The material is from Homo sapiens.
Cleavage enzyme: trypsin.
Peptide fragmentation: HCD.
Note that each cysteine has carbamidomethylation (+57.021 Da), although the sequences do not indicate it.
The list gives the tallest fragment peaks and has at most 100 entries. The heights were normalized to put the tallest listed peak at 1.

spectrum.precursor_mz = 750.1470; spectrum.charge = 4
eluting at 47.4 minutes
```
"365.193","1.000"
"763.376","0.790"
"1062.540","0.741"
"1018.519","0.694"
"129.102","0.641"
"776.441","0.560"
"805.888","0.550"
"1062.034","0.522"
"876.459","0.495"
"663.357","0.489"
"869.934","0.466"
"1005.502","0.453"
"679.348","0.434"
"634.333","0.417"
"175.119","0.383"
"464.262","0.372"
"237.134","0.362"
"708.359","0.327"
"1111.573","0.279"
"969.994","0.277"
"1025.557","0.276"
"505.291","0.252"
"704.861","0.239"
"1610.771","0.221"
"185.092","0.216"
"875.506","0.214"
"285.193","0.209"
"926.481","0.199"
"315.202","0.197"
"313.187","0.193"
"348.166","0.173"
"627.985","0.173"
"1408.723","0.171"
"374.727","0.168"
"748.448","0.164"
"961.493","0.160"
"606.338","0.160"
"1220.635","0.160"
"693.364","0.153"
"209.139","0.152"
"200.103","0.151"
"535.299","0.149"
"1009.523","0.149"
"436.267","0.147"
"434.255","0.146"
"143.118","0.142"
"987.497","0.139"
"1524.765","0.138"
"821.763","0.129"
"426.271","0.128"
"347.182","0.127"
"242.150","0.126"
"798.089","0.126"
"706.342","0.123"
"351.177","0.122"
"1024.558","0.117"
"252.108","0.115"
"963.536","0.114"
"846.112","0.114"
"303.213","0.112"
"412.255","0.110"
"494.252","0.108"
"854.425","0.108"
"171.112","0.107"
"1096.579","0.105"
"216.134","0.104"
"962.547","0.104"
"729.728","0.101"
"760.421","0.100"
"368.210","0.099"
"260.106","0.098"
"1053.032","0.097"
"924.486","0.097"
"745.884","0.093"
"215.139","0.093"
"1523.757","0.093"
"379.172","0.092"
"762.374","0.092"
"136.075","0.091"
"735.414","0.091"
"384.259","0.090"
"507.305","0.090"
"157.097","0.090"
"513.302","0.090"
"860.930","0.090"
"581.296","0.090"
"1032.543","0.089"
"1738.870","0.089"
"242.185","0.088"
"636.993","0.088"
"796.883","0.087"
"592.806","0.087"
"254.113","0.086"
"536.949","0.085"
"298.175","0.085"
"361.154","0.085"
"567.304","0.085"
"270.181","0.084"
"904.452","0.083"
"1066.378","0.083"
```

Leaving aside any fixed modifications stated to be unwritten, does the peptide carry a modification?
The answer is no.

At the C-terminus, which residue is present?
That is arginine (R).

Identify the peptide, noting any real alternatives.
#1 LNHVAAGLVSPSLKSDTSSKEIEEAMKR (confidence 99%)

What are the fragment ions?
- 175.119: y1
- 303.213: y2
- 434.255: y3
- 505.291: y4
- 634.333: y5
- 763.376: y6
- 876.459: y7
- 1005.502: y8
- 567.304: y9++
- 1220.635: y10
- 1408.723: y12
- 704.861: y12++
- 762.374: y13++
- 1610.771: y14
- 805.888: y14++
- 1738.870: y15
- 869.934: y15++
- 926.481: y16++
- 969.994: y17++
- 1018.519: y18++
- 679.348: y18+++
- 1062.034: y19++
- 708.359: y19+++
- 1111.573: y20++
- 798.089: y22+++
- 821.763: y23+++
- 693.364: y26++++
- 365.193: b3
- 464.262: b4
- 535.299: b5
- 606.338: b6
- 663.357: b7
- 776.441: b8
- 875.506: b9
- 962.547: b10
- 987.497: y8-H2O
- 494.252: y8-H2O++
- 796.883: y14-H2O++
- 860.930: y15-H2O++
- 1009.523: y18-H2O++
- 347.182: b3-H2O
- 348.166: b3-NH3
- 924.486: b19-NH3++
- 436.267: a4
- 507.305: a5
- 748.448: a8
- 745.884: parent-NH3++++
- 143.118: int VA-CO
- 157.097: int SP-CO
- 171.112: int VA
- 185.092: int SP
- 200.103: int AAG
- 209.139: int HV-CO
- 216.134: int KS
- 237.134: int HV
- 242.150: int VAA
- 242.185: int LK
- 252.108: int NH
- 270.181: int GLV
- 298.175: int PSL
- 313.187: int AAGL
- 351.177: int NHV
- 426.271: int PSLK
- 513.302: int PSLKS
- 1062.540: y19++ 13C